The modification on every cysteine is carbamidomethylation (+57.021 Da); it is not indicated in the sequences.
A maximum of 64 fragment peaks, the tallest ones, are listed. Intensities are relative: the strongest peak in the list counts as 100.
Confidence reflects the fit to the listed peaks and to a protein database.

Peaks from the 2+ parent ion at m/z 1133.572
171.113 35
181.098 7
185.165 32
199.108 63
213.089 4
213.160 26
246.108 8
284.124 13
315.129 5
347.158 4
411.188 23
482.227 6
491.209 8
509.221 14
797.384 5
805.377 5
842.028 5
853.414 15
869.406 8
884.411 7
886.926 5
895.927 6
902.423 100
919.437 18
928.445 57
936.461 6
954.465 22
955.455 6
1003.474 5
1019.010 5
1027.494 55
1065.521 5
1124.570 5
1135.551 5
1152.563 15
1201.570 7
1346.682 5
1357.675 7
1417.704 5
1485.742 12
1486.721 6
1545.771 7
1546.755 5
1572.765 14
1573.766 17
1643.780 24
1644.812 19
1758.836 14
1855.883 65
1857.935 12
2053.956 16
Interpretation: LVPTPDASGARPTTPPAGASGTSGT, probability 99%
Mods: none
Molecular formula: C95H156N28O36
Theoretical neutral mass: 2265.1237 Da
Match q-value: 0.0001
Precursor neutral mass: 2265.129 Da
Residues whose order the peaks leave open: L1-V2, P3-T4, D6-A7, G9-A10, P12-T13, P16-A19, S20-T25
Peak identities: 509.221 -> y6+, 805.377 -> y10+, 902.423 -> y11+, 1003.474 -> y12+, 1201.570 -> y14+, 1357.675 -> y15+, 1485.742 -> y17+, 1572.765 -> y18+, 1758.836 -> y20+, 1855.883 -> y21+, 928.445 -> y21++, 1027.494 -> y23++, 213.160 -> b2+, 246.108 -> y3-H2O+, 347.158 -> y4-H2O+, 491.209 -> y6-H2O+, 884.411 -> y11-H2O+, 919.437 -> y21-H2O++, 1065.521 -> b24-NH3++, 185.165 -> a2+, 1124.570 -> p-H2O++, 171.113 -> internal-PT-CO, 181.098 -> internal-PT-H2O, 199.108 -> internal-PT, 213.089 -> internal-PD, 284.124 -> internal-PDA, 411.188 -> internal-PTPD, 482.227 -> internal-PTPDA, 1573.766 -> y18+ isotope

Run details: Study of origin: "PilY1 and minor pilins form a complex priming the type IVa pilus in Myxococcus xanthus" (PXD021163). Sampled organism(s): Myxococcus xanthus DK 1622. Recorded for this sample: strain: DK1622 derivative. For digestion, trypsin was used. Measurements were performed with Q Exactive as the instrument.